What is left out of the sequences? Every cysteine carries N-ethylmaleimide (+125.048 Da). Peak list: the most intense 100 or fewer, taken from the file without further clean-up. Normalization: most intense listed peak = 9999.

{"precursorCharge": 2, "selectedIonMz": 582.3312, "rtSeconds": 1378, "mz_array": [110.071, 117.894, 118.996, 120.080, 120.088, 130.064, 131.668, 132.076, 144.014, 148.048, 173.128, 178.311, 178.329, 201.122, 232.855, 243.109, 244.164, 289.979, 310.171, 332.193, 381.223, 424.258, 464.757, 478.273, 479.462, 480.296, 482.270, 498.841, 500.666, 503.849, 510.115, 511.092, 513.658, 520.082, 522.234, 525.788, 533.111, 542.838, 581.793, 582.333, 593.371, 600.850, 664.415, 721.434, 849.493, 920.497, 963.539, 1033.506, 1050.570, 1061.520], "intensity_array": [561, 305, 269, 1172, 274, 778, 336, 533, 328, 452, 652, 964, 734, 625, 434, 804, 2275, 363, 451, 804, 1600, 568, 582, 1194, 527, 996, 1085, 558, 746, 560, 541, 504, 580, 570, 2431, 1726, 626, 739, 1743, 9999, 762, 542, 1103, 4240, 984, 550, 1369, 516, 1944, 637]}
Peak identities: 110.071 (immonium H), 173.128 (a2), 201.122 (b2), 243.109 (internal-NQ), 244.164 (y2), 381.223 (y3), 480.296 (y4), 482.270 (y9 2+), 525.788 (y10 2+), 582.333 (parent 2+), 593.371 (y5), 664.415 (y6), 721.434 (y7), 849.493 (y8), 920.497 (b9), 963.539 (y9), 1050.570 (y10)
Best match: ISNQGALVHPK
Estimated confidence: confident
Modifications: none; Precursor mass error: +1.7 ppm; Bonds covered: 9 of 10; Species: Rhodotorula toruloides

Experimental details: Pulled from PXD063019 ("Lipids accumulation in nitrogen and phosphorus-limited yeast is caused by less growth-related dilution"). The study covers Yarrowia lipolytica and Rhodotorula toruloides. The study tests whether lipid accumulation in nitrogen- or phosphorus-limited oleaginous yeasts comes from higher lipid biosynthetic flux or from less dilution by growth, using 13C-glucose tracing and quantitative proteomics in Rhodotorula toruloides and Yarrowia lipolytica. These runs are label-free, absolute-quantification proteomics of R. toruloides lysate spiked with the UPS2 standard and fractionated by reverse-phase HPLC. Conditions of this sample: strain: IFO0880; material: cells; method: label-free data-dependent acquisition, Orbitrap Fusion Lumos. Digest: trypsin. Fragmentation technique: HCD.